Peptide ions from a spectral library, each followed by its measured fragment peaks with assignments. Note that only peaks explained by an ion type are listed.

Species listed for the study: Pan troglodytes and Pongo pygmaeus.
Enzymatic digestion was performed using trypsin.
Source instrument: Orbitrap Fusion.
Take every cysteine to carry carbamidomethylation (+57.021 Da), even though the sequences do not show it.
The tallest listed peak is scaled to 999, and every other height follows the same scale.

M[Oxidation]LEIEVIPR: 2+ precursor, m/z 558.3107
233.134:583 [a2],
272.172:250 [y2],
385.259:251 [y3],
390.164:500 [b3],
503.262:439 [b4],
613.367:999 [y5],
667.369:236 [b6-64],
726.444:825 [y6],
837.480:272 [y7-18],
855.496:999 [y7]
Certainty: 99%

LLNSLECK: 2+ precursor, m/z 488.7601
129.103:10 [y1-18],
130.088:12 [y1-17],
199.180:551 [a2],
202.084:19 [internal NS],
227.178:130 [b2],
307.142:103 [y2],
315.167:22 [internal LNS],
341.218:11 [b3],
418.179:36 [y3-18],
436.188:49 [y3],
549.275:51 [y4],
636.305:144 [y5],
732.334:26 [y6-18],
733.316:53 [y6-17],
750.345:999 [y6],
846.409:30 [y7-17],
863.428:170 [y7]
Certainty: 99%

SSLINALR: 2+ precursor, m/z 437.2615
147.078:82 [a2],
157.062:14 [b2-18],
173.129:48 [internal SL-28],
175.071:129 [b2],
175.120:50 [y1],
200.141:18 [internal IN-28],
201.124:21 [internal SL],
227.176:30 [internal LI],
228.136:17 [internal IN],
270.146:362 [b3-18],
288.154:86 [b3],
288.204:46 [y2],
299.170:15 [internal INA],
359.242:55 [y3],
383.234:22 [b4-18],
456.248:23 [y4-17],
473.283:867 [y4],
569.344:17 [y5-17],
586.367:999 [y5],
699.450:419 [y6],
768.484:31 [y7-18],
786.475:36 [y7]
Certainty: 99%